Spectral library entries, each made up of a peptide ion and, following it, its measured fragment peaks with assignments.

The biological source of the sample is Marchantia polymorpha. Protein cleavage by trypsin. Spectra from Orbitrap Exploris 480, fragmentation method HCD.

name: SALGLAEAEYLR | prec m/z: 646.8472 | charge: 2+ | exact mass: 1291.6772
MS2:
120.080 29
129.102 17
131.070 10
131.081 24 [a2]
133.085 5
136.076 20 [immonium Y]
143.118 9 [int(LG-CO)]
147.101 5
147.113 11
149.081 6
157.133 7 [int(AL-CO)]
158.092 6 [y1-NH3]
159.076 26 [b2]
171.112 13 [int(LG)]
173.128 5
175.108 5
175.119 24 [y1]
185.128 7 [int(AL)]
187.144 40
188.070 4
191.118 5
197.128 8
198.087 5
201.087 8 [int(AE)]
201.123 9
205.064 11
212.103 5
215.139 10
216.098 4
219.113 6
226.155 6
227.139 12
229.118 5
240.133 5
242.150 7 [int(ALG)]
244.165 37 [a3]
254.149 5 [b3-H2O]
262.118 4
272.123 5 [int(AEA)]
272.160 8 [b3]
283.144 9
284.197 4 [int(LGL)]
301.187 4 [a4]
311.170 12 [b4-H2O]
329.181 21 [b4]
336.103 9
371.192 5 [int(GLAE)]
391.233 5
414.270 9
451.265 11 [y3]
580.310 10 [y4]
621.408 4
651.345 34 [y5]
721.349 9
762.379 6 [y6-H2O]
774.399 7
780.387 48 [y6]
815.404 4
851.424 100 [y7]
964.506 27 [y8]
1021.529 78 [y9]
1073.553 5
1077.521 6
1134.617 13 [y10]
Match confidence: high, 99%

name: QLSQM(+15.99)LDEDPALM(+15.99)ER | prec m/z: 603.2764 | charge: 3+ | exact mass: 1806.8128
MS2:
129.055 6
129.102 5
131.070 14
136.076 6
141.102 14 [int(PA-CO)]
149.081 8
169.097 15 [int(PA)]
175.119 18 [y1]
181.061 4
185.092 7
197.128 16
198.087 5 [int(SQ-H2O)]
199.071 7
214.155 11 [a2]
216.097 9 [int(SQ)]
217.081 9 [int(DE-CO)]
225.123 5 [b2-NH3]
227.066 10 [int(DE-H2O)]
229.118 11 [int(LD)]
233.131 5 [int(M(+15.99)L-CO)]
242.149 9 [b2]
245.077 22 [int(DE)]
259.075 5
261.126 8 [int(M(+15.99)L)]
276.101 5 [int(QM(+15.99))]
293.637 5
302.641 11
304.161 7 [y2]
311.171 6 [b3-H2O]
312.155 5 [b3-NH3]
329.181 4 [b3]
334.690 13 [y6-CH4SO^2]
360.103 10 [int(DED)]
363.132 8 [int(SQM(+15.99))]
366.688 71 [y6^2]
375.693 7
376.153 5 [int(M(+15.99)LD)]
387.198 11 [y3-CH4SO]
422.201 6
439.230 14 [b4-H2O]
440.211 11 [b4-NH3]
451.196 16 [y3]
457.240 16 [b4]
476.218 5 [int(LSQM(+15.99))]
500.282 26 [y4-CH4SO]
564.280 39 [y4]
569.237 5
571.320 28 [y5-CH4SO]
585.282 4
586.263 15 [b5-H2O]
587.249 31 [b5-NH3]
635.317 40 [y5]
668.372 100 [y6-CH4SO]
699.348 4 [b6-H2O]
732.370 83 [y6]
783.398 9 [y7-CH4SO]
814.375 9 [b7-H2O]
832.388 5 [b7]
847.397 10 [y7]
912.438 7 [y8-CH4SO]
976.438 7 [y8]
1027.473 7 [y9-CH4SO]
1058.448 6 [b9-H2O]
1091.467 5 [y9]
Match confidence: high, 99%

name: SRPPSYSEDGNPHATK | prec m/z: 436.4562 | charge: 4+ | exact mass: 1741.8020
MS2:
126.055 5
127.050 4
127.086 2
129.102 17 [y1-H2O]
130.086 6 [y1-NH3]
136.075 100 [immonium Y]
145.060 2 [int(DG-CO)]
147.113 12 [y1]
154.050 5
166.061 2
171.076 7
172.071 3 [int(GN)]
173.056 3 [int(DG)]
175.119 4
185.092 3 [int(PS)]
188.071 3
189.087 22 [int(SE-CO)]
199.071 4 [int(SE-H2O)]
205.629 11
207.124 4 [int(PH-CO)]
209.103 5 [int(HA)]
217.081 12 [int(SE)]
223.107 10
227.113 19 [b2-NH3]
235.118 10 [int(PH)]
240.140 6
244.140 15 [b2]
248.160 7 [y2]
272.172 2
277.158 5 [y5^2]
287.099 3 [int(DGN)]
306.156 4 [int(PHA)]
319.197 12 [y3]
321.670 7
330.676 3
332.109 3 [int(SED)]
338.146 3
341.193 17 [b3]
353.109 5
362.182 3
407.201 2 [int(PHAT)]
420.203 7 [y8^2]
431.955 2 [prec-H2O^4]
438.245 3 [b4]
456.256 6 [y4]
475.718 8 [y9-H2O^2]
497.281 13 [a5]
507.266 20 [b5-H2O]
519.237 3 [y10-H2O^2]
521.208 3
525.277 38 [b5]
528.241 4 [y10^2]
535.299 2 [y5-H2O]
553.308 32 [y5]
592.244 3
660.346 9 [a6]
672.358 3
688.338 8 [b6]
724.369 9 [y7]
775.375 2 [b7]
808.320 2
839.400 16 [y8]
968.447 2 [y9]
1055.476 3 [y10]
Match confidence: high, 99%

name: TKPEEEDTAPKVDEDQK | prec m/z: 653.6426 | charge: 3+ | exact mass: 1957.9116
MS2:
129.102 100 [y1-H2O]
130.086 3 [y1-NH3]
147.112 5 [y1]
155.117 1
177.102 1
185.128 3
195.112 2
199.107 9 [int(PE-CO)]
212.139 7 [b2-H2O]
213.123 2 [b2-NH3]
226.155 5 [int(KP)]
227.102 11 [int(PE)]
230.149 14 [b2]
239.150 1
240.134 2
257.160 7 [y2-H2O]
258.144 11 [y2-NH3]
259.092 1 [int(EE)]
275.171 11 [y2]
356.144 9 [int(PEE)]
390.198 2 [y3]
440.249 1 [int(PKVD)]
479.744 6 [y8^2]
485.186 6 [int(PEEE)]
519.240 4 [y4]
565.787 3 [y10^2]
569.295 2 [int(PKVDE)]
577.262 7 [y15^3]
582.201 1
600.213 11 [int(PEEED)]
634.266 5 [y5]
683.251 3
684.318 7 [int(PKVDED)]
687.819 2 [y12^2]
701.262 3 [int(PEEEDT)]
728.308 3
733.335 6 [y6]
743.338 2 [y13-H2O^2]
744.299 2
752.342 5 [y13^2]
754.287 4
772.298 5
808.358 1 [y14-NH3^2]
812.376 3
816.863 5 [y14^2]
856.390 4 [y15-H2O^2]
856.881 3 [y15-NH3^2]
861.431 2 [y7]
865.390 23 [y15^2]
940.473 2 [y8-H2O]
941.463 2 [y8-NH3]
958.482 21 [y8]
1001.441 1 [b9]
1029.519 5 [y9]
1096.517 2
1130.567 5 [y10]
1211.536 3
1229.512 2
1245.596 4 [y11]
1340.567 1
1358.559 1
1374.634 3 [y12]
1455.611 7
1503.677 3 [y13]
Match confidence: high, 99%